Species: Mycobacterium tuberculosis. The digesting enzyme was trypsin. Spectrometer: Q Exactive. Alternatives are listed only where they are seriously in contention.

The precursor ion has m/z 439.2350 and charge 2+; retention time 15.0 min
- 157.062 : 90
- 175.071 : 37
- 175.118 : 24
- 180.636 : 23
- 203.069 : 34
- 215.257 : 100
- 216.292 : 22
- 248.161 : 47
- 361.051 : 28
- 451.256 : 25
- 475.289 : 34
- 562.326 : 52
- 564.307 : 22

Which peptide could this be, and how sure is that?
{"SDLSVQTK": "very strong, 99%"}

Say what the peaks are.
ion	m/z
y(2)	248.161
y(4)	475.289
y(5)	562.326
b(2)	203.069
a(2)	175.071